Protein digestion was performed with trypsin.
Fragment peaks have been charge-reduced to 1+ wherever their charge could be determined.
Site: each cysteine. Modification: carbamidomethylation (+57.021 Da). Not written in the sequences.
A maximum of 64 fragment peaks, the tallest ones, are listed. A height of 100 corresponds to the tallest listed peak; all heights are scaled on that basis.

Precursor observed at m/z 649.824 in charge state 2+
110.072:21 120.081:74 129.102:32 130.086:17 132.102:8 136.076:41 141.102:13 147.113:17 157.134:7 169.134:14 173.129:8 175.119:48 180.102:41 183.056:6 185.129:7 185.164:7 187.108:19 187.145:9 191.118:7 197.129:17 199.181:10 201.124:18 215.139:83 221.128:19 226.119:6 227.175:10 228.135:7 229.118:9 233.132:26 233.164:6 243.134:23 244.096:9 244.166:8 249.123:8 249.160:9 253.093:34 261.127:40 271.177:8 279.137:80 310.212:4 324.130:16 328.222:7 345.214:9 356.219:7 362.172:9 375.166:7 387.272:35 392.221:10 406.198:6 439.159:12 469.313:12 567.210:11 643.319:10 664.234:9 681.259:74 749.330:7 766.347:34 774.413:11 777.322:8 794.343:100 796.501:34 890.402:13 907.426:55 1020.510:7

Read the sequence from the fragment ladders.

The neutral mass is 1297.633 Da for the 2+ precursor at m/z 649.824.

The y ions, taken from the C-terminus, build up from water plus a proton (19.018):
y1 132.102: +113.084 = L/I
y2 279.137: +147.035 = M(+15.99)
y3 392.221: +113.084 = L/I
End of the y ladder to MH+: 906.42 = an unassigned stretch

The b series is read from the N-terminus and starts from a proton (1.007):
b2 253.093: +252.086 = possibly D + H (order not shown)
b3 324.130: +71.037 = A
b4 439.159: +115.029 = D
b5 567.210: +128.051 = Q
b6 681.259: +114.049 = N
b7 794.343: +113.084 = L/I
b8 907.426: +113.083 = L/I
b9 1020.510: +113.084 = L/I
Subtracting water and the last b ion from MH+: 260.12 = possibly L/I + M(+15.99), or P + Y (order not shown)

Reading, N- to C-terminus: [gap 252.086]ADQNLLLM[+15.9949]L (unresolved stretches are given as masses). Read L as L or I.

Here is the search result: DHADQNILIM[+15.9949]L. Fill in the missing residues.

252.086 Da is DH, whose residues add up to 252.086.
Whole peptide: calculated 1297.634 Da, measured 1297.633.

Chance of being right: 99%
Peaks accounted for: 794.343 [b7], 215.139 [y2-CH4SO], 279.137 [y2], 681.259 [b6], 907.426 [b8], 261.127 [y2-H2O], 766.347 [a7], 253.093 [b2], 110.072 [immonium H], 324.130 [b3], 890.402 [b8-NH3], 439.159 [b4], 567.210 [b5], 392.221 [y3], 664.234 [b6-NH3], 777.322 [b7-NH3], 132.102 [y1], 1020.510 [b9], 328.222 [y3-CH4SO]